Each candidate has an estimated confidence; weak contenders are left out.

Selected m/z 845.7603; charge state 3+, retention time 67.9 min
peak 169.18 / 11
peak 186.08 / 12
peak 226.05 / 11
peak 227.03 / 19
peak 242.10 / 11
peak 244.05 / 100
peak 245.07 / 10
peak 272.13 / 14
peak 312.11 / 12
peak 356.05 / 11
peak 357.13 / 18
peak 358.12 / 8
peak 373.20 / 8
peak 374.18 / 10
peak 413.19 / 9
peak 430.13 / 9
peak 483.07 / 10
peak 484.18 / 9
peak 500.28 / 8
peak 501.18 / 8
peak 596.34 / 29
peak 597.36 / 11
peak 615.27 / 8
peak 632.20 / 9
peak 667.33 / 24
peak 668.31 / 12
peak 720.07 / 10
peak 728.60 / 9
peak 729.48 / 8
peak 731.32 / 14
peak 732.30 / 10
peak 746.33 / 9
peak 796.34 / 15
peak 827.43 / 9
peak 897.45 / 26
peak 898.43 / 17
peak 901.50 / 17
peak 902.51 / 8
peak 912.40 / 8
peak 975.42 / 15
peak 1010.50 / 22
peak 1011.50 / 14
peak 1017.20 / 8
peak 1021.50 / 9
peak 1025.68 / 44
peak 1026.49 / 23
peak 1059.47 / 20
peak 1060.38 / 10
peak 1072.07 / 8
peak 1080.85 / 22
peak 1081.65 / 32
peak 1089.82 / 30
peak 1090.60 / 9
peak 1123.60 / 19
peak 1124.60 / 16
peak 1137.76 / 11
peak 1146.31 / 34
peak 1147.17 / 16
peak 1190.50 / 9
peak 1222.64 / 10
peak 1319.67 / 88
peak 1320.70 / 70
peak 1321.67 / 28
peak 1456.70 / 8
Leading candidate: DQLQ[+0.9840]TFSEEHPVLLTEAPLNPR
Conf.: likely
Alternatives: DQLQTFSEEHPVLLTEAPLN[+0.9840]PR, unlikely
Too few site-determining ions to place the modification firmly.
Protein: Alpha-centractin (ACTR1A, P61163)
Location: 97-118
Assignments for the leading candidate:
peak 169.18 / 11 (n/a)
peak 186.08 / 12 (n/a)
peak 226.05 / 11 (b2-H2O)
peak 227.03 / 19 (b2-NH3)
peak 242.10 / 11 (n/a)
peak 244.05 / 100 (b2)
peak 245.07 / 10 (n/a)
peak 272.13 / 14 (y2)
peak 312.11 / 12 (n/a)
peak 356.05 / 11 (n/a)
peak 357.13 / 18 (b3)
peak 358.12 / 8 (n/a)
peak 373.20 / 8 (n/a)
peak 374.18 / 10 (n/a)
peak 413.19 / 9 (n/a)
peak 430.13 / 9 (n/a)
peak 483.07 / 10 (n/a)
peak 484.18 / 9 (n/a)
peak 500.28 / 8 (n/a)
peak 501.18 / 8 (n/a)
peak 596.34 / 29 (y5)
peak 597.36 / 11 (y5 M+1)
peak 615.27 / 8 (n/a)
peak 632.20 / 9 (n/a)
peak 667.33 / 24 (y6)
peak 668.31 / 12 (y6 M+1)
peak 720.07 / 10 (y13-H2O++)
peak 728.60 / 9 (n/a)
peak 729.48 / 8 (n/a)
peak 731.32 / 14 (n/a)
peak 732.30 / 10 (n/a)
peak 746.33 / 9 (n/a)
peak 796.34 / 15 (y7)
peak 827.43 / 9 (n/a)
peak 897.45 / 26 (y8)
peak 898.43 / 17 (y8 M+1)
peak 901.50 / 17 (y16++)
peak 902.51 / 8 (n/a)
peak 912.40 / 8 (n/a)
peak 975.42 / 15 (y17++)
peak 1010.50 / 22 (y9)
peak 1011.50 / 14 (y9 M+1)
peak 1017.20 / 8 (y18-NH3++)
peak 1021.50 / 9 (n/a)
peak 1025.68 / 44 (y18++)
peak 1026.49 / 23 (n/a)
peak 1059.47 / 20 (n/a)
peak 1060.38 / 10 (n/a)
peak 1072.07 / 8 (n/a)
peak 1080.85 / 22 (n/a)
peak 1081.65 / 32 (n/a)
peak 1089.82 / 30 (y19++)
peak 1090.60 / 9 (n/a)
peak 1123.60 / 19 (y10)
peak 1124.60 / 16 (y10 M+1)
peak 1137.76 / 11 (y20-H2O++)
peak 1146.31 / 34 (y20++)
peak 1147.17 / 16 (n/a)
peak 1190.50 / 9 (n/a)
peak 1222.64 / 10 (y11)
peak 1319.67 / 88 (y12)
peak 1320.70 / 70 (y12 M+1)
peak 1321.67 / 28 (n/a)
peak 1456.70 / 8 (y13)

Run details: Source species: Homo sapiens. Sample details: material: skeletal muscle biopsy; clinical group: healthy (no neuromuscular disorder); extract: whole tissue protein lysate, tryptic digest. Digestion of the proteins employed trypsin. Instrument and fragmentation method: Orbitrap Fusion Lumos, HCD. Fragments were measured at unit resolution, so match them within 0.5 m/z.